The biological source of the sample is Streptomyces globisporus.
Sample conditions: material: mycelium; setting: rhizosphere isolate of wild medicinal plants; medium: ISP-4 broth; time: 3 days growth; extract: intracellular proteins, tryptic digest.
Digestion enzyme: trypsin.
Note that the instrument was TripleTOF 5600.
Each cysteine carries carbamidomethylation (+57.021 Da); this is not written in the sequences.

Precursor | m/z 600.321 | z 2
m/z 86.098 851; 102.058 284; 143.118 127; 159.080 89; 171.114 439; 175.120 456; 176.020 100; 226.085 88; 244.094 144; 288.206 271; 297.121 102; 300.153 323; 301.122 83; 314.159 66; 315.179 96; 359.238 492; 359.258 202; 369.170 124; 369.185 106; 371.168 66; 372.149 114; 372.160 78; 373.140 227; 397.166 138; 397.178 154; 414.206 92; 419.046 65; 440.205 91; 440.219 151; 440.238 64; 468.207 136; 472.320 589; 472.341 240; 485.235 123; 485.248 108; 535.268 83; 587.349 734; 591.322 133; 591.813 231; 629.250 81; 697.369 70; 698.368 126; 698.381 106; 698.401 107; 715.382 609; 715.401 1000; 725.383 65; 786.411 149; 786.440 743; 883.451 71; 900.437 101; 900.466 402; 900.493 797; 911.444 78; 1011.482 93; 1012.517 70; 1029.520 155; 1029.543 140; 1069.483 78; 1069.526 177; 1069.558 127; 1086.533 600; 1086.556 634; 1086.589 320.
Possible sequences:
* LGENAQDLALR - almost certain
Modified residues: none
Elemental formula: C50H86N16O18
Backbone bonds with an ion: 10 of 10
Neutral mass: 1198.627 Da
Order not fixed by the main ion series: none
Fragment assignments:
715.401,y6
86.098,Imm-L/I
900.493,y8
786.440,y7
587.349,y5
1086.556,y10
472.320,y4
359.238,y3
175.120,y1
171.114,b2
300.153,b3
288.206,y2
591.813,parent-NH3^2+
1069.526,y10-NH3
244.094,EN internal
1029.543,y9
397.166,b4-NH3
468.207,b5-NH3
591.322,parent-H2O^2+
143.118,a2
485.235,b5
372.149,GENA internal
698.381,y6-NH3
414.206,b4
535.268,y10-NH3^2+
883.451,y8-NH3
1012.517,y9-NH3